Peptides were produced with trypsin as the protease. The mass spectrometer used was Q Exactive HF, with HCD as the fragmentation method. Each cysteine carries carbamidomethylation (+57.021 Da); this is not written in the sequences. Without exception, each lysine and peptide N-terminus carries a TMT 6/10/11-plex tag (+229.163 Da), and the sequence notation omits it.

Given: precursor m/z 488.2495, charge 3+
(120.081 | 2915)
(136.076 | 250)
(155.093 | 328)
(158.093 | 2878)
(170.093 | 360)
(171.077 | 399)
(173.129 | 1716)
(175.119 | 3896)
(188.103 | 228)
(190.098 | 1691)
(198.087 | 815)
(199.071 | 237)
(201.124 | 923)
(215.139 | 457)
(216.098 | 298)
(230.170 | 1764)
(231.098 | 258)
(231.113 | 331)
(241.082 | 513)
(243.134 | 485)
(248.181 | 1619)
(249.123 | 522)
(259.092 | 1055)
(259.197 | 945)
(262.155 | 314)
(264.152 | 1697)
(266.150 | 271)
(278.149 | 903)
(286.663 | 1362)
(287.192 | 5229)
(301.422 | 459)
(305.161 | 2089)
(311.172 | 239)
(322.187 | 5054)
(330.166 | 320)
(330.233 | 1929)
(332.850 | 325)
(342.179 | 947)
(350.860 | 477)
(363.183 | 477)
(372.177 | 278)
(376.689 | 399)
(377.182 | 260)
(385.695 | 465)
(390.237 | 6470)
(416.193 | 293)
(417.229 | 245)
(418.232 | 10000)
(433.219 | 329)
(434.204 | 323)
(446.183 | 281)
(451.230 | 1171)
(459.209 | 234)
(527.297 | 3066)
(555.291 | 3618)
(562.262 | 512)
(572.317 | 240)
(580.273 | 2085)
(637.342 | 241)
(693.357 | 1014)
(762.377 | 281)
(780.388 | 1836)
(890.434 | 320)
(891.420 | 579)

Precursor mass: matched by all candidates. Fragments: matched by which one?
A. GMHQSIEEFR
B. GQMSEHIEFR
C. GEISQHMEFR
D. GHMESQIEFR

Pick A, GMHQSIEEFR. Count of matched b and y ions: 12 for A, 5 for B, 4 for C and 6 for D.

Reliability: very high, 99%
Assignments: F immonium = 120.081, y1-NH3 = 158.093, internal SI-CO = 173.129, y1 = 175.119, internal QS-CO = 188.103, internal QS-H2O = 198.087, internal SI = 201.124, internal IE-CO = 215.139, internal QS = 216.098, whole tag = 230.170, internal EE-CO = 231.098, internal EE-H2O = 241.082, internal IE = 243.134, internal EE = 259.092, a1 = 259.197, b3(2+) = 278.149, b1 = 287.192, y2-NH3 = 305.161, y2 = 322.187, internal SIE = 330.166, b4(2+) = 342.179, internal IEE = 372.177, b5-H2O(2+) = 376.689, b5-NH3(2+) = 377.182, b5(2+) = 385.695, a2 = 390.237, b2 = 418.232, y3-H2O = 433.219, y3-NH3 = 434.204, y3 = 451.230, internal SIEE = 459.209, a3 = 527.297, b3 = 555.291, y4-H2O = 562.262, y4 = 580.273, y5 = 693.357, y6-H2O = 762.377, y6 = 780.388, y7-H2O = 890.434, y7-NH3 = 891.420